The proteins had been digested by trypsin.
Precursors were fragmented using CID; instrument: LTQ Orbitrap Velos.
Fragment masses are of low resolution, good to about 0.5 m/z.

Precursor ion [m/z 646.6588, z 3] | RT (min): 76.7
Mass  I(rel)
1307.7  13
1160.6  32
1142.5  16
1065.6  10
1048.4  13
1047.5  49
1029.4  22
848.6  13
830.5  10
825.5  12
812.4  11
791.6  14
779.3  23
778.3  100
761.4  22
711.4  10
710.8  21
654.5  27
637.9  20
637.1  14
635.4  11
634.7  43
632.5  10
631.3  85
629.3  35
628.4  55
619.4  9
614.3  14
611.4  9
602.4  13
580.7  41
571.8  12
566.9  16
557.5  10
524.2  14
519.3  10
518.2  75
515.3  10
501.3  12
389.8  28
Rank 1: ELFDKDLDAIFINDNR
Reliability: strong, 90%
Modified residues: none; Chemical formula: C86H132N22O29; Theoretical neutral mass: 1936.9531 Da; Observed mass: 1936.955 Da
Fragment annotation: 778.3 is y6; 631.3 is y5; 518.2 is y4; 1047.5 is b9; 580.7 is b10++; 1160.6 is b10; 389.8 is y6++; 654.5 is b11++; 779.3 is y6 M+1; 761.4 is y6-NH3; 710.8 is b12++; 614.3 is y5-NH3; 524.2 is b9++; 1048.4 is b9 M+1; 1307.7 is b11; 848.6 is y14++; 571.8 is b10-H2O++; 501.3 is y4-NH3; 825.5 is b14++; 632.5 is y5 M+1; 519.3 is y4 M+1; 515.3 is b9-H2O++